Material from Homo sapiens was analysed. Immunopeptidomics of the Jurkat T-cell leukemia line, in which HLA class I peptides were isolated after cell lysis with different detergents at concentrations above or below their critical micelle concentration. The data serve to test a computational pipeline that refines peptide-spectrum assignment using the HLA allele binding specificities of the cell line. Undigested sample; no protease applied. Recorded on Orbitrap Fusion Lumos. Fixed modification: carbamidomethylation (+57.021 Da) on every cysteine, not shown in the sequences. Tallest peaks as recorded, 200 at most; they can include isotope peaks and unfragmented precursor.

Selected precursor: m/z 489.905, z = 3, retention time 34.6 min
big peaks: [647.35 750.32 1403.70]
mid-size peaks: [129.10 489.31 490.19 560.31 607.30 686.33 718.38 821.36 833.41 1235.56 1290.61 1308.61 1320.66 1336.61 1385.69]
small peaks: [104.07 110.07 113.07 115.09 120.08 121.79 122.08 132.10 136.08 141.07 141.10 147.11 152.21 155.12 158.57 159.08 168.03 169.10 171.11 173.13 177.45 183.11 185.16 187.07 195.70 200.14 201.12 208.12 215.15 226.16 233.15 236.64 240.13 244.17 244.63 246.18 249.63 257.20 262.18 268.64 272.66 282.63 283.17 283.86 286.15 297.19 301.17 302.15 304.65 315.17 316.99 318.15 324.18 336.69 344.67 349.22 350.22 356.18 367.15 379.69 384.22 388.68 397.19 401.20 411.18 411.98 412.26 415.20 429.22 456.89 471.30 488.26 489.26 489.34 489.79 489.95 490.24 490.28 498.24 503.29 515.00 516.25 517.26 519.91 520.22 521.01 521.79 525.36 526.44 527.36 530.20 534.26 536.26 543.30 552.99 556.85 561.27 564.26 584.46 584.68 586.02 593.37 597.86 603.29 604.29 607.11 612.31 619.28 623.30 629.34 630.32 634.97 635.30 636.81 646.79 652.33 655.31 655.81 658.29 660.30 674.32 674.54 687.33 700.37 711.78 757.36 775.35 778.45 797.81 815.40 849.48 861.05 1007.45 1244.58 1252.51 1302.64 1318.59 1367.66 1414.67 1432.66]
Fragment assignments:
750.32  b6+
647.35  y6+
560.31  y5+
1320.66  y12+
686.33  b6-CH4SO+
718.38  y7+
833.41  y8+
821.36  b7+
1336.61  b12+
1235.56  b11+
1308.61  a12+
607.30  a5+
1318.59  b12-H2O+
564.26  b4+
757.36  b7-CH4SO+
603.29  internal PRYAD
635.30  b5+
132.10  y1+
1302.64  y12-H2O+
324.18  y6++
318.15  b5++
159.08  internal AS
629.34  y6-H2O+
630.32  y6-NH3+
700.37  y7-H2O+
411.18  b7++
536.26  a4+
604.29  internal PRYAD iso1
282.63  b4++
534.26  y10++
612.31  y11++
136.08  immonium Y
815.40  y8-H2O+
415.20  internal SGRN
674.32  internal PRYADA
233.15  y2+
401.20  b3+
187.07  internal AD
652.33  y12-NH3++
503.29  y4+
429.22  internal GRNT
367.15  b6-NH3++
315.17  y6-H2O++
141.07  internal AS-H2O
687.33  b6-CH4SO+ iso1
660.30  b12-NH3++
Proposed peptide: M[+15.9949]PRYADASGRNTL
Reliability: confident, 99%
Modified residues: oxidation on M1
Elemental formula: C60H98N20O21S
Bond coverage: 11 of 12
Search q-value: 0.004
From protein: Myotubularin-related protein 5 (SBF1, O95248)
Protein positions: 1253-1265
Residues the ladder does not order: R10-N11